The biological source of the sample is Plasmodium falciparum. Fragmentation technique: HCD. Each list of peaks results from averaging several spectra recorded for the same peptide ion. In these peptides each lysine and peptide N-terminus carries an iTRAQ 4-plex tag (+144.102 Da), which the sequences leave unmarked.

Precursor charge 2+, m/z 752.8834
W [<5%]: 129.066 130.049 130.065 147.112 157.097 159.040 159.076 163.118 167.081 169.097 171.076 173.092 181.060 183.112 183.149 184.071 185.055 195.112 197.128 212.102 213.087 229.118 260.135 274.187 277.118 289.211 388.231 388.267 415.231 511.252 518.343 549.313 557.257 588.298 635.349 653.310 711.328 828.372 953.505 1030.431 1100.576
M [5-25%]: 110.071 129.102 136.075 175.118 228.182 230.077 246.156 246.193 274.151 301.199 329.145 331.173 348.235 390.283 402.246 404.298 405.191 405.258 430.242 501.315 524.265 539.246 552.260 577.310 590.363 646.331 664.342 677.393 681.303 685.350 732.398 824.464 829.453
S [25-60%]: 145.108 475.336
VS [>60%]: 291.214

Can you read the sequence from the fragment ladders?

The precursor, m/z 752.8834 with charge state 2+, has neutral mass 1503.752 Da.

We read the y series from the C-terminus, starting from water plus a proton (19.018):
y1 291.214: +272.196 = K(+144.10)
y2 404.298: +113.084 = L/I
y3 475.336: +71.038 = A
y4 590.363: +115.027 = D
y5 677.393: +87.030 = S
y6 824.464: +147.071 = F
y7 953.505: +129.041 = E
y8 1100.576: +147.071 = F
From the end of the y ladder to the whole peptide (MH+): 404.18 = maybe E + M, after taking off the terminal +144.10; order not shown

b series, N-terminal end first, starting from the mass of a proton (1.007):
b1 274.151: +273.144 = E with the terminal +144.10
b2 405.191: +131.040 = M
b3 552.260: +147.069 = F
b4 681.303: +129.043 = E
b5 828.372: +147.069 = F
b7 1030.431: +202.059 = maybe A + M, or C + V, or D + S; order not shown
What is left from the last b ion to MH+ less water: 456.32 = an unresolved gap

The peptide comes out as EMFEFSDAIK, calculated mass 1503.752 Da. The ladders do not distinguish L from I.

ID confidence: 99%
Annotation: y1 at 291.214, y2 at 404.298, y3 at 475.336, y4 at 590.363, y5 at 677.393, y6 at 824.464, y7 at 953.505, y8 at 1100.576, b1 at 274.151, b2 at 405.191, b3 at 552.260, b4 at 681.303, b5 at 828.372, b7 at 1030.431, y1-NH3 at 274.187, a1 at 246.156, a3 at 524.265, a4 at 653.310, internal-FE at 277.118, whole tag at 145.108